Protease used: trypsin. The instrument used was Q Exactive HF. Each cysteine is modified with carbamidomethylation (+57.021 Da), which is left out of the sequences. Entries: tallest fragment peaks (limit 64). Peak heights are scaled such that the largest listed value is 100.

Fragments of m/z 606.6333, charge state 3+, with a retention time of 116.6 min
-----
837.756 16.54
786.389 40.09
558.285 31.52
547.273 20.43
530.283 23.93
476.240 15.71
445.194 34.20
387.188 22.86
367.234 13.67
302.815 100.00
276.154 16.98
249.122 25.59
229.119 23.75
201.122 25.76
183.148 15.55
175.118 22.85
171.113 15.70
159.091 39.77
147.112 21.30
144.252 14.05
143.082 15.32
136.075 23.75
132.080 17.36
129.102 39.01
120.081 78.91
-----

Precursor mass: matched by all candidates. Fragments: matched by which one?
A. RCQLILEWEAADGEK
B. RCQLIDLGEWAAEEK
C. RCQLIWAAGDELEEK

Result: B, RCQLIDLGEWAAEEK. b and y ions that find a matching peak: 4 for A, 7 for B and 4 for C.

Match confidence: firm, 99%
Matched peaks: 129.102 y1-H2O | 147.112 y1 | 159.091 W immonium | 276.154 y2 | 387.188 y3-H2O | 445.194 b3 | 476.240 y4 | 530.283 a4 | 547.273 y5 | 558.285 b4 | 786.389 b6